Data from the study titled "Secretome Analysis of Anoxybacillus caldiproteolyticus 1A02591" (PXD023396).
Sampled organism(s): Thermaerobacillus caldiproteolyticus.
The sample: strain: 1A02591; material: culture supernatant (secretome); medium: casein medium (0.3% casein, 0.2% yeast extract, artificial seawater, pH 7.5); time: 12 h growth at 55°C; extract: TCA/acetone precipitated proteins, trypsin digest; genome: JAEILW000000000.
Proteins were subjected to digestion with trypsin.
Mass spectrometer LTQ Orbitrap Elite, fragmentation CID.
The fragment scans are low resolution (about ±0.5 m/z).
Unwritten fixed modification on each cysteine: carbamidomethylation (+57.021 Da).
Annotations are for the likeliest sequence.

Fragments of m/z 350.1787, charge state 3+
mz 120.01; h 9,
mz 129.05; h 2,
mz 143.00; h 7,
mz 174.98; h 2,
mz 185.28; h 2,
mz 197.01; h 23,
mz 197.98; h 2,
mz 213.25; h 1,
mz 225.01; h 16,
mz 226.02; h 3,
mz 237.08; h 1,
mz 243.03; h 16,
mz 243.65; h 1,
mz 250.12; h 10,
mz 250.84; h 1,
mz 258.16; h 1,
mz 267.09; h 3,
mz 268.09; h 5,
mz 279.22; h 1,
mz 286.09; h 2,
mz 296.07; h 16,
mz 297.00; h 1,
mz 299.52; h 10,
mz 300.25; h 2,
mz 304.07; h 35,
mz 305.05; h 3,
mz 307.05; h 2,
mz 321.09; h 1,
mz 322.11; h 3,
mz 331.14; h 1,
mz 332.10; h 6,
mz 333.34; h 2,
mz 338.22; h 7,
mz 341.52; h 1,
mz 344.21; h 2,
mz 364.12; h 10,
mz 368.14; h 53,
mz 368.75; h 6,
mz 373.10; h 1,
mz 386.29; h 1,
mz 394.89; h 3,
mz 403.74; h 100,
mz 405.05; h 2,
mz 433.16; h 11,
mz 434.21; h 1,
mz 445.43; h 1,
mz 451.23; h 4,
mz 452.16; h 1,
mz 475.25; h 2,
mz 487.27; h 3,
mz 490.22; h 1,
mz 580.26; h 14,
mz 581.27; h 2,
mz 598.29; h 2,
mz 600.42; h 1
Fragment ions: 120.01 Imm-F; 225.01 b2-H2O; 243.03 b2; 296.07 b3-H2O; 299.52 y4++ or b5++; 304.07 y2; 344.21 precursor-H2O+++; 364.12 b6-H2O++; 368.14 y5++; 403.74 y6++; 433.16 y3-H2O or b4-H2O; 580.26 b5-H2O or y4-H2O
Top candidate: EIAHFFER (prob. 0.99)
Mods: none; Monoisotopic mass: 1047.5138 Da; Precursor error: +0.5 ppm; Matched intensity: 70%; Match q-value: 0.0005; Protein match: Inorganic pyrophosphatase (ppa, A0A7V9Z377); Measured neutral mass: 1047.514 Da